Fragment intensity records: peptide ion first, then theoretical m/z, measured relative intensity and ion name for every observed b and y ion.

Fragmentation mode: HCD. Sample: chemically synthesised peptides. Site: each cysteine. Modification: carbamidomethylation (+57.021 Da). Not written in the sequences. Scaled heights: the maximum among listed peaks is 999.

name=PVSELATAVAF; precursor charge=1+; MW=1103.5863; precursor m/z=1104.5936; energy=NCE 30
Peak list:
197.128(270) b2
284.160(340) b3
413.203(999) b4
508.277(120) y5
526.287(739) b5
579.314(180) y6
597.324(779) b6
698.372(410) b7
769.409(400) b8
868.477(190) b9
END

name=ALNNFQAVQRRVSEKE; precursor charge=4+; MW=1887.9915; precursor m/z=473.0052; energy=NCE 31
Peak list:
148.060(398) y1
185.128(333) b2
276.155(64) y2
299.171(32) b3
401.226(54) y10^3+
443.913(75) y11^3+
452.254(11) y7^2+
492.935(215) y12^3+
516.283(21) y8^2+
530.950(376) y13^3+
565.817(54) y9^2+
568.964(999) y14^3+
601.336(322) y10^2+
606.659(118) y15^3+
665.365(591) y11^2+
738.900(634) y12^2+
795.921(279) y13^2+
852.942(75) y14^2+
END

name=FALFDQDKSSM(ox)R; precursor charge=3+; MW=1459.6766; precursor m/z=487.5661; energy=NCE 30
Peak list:
175.119(80) y1
219.113(420) b2
332.197(50) b3
409.186(60) y3
434.203(70) y7^2+
491.717(350) y8^2+
496.218(190) y4
565.251(749) y9^2+
621.793(999) y10^2+
624.313(100) y5
657.311(519) y11^2+
739.340(100) y6
867.399(80) y7
982.426(80) y8
1129.494(20) y9
END

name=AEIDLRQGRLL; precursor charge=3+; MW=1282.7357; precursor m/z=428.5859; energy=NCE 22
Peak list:
201.087(160) b2
371.738(20) y6^2+
428.280(240) y7^2+
485.793(200) y8^2+
542.335(999) y9^2+
606.857(230) y10^2+
END

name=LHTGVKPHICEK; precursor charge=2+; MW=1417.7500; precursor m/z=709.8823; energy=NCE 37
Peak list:
147.113(40) y1
251.150(999) b2
276.155(40) y2
352.198(100) b3
409.219(30) b4
436.186(300) y3
508.288(40) b5
549.270(160) y4
584.811(30) y10^2+
636.383(10) b6
653.340(50) y11^2+
686.329(110) y5
733.436(70) b7
783.382(519) y6
870.494(40) b8
911.477(90) y7
1010.545(20) y8
1067.567(130) y9
1168.614(220) y10
END

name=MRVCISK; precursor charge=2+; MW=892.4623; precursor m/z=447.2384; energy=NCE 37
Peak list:
147.113(340) y1
234.145(330) y2
274.128(110) b4^2+
288.149(220) b2
347.229(30) y3
374.186(40) b6^2+
387.217(200) b3
507.260(20) y4
547.248(999) b4
606.328(30) y5
660.332(190) b5
747.364(120) b6
762.429(10) y6
END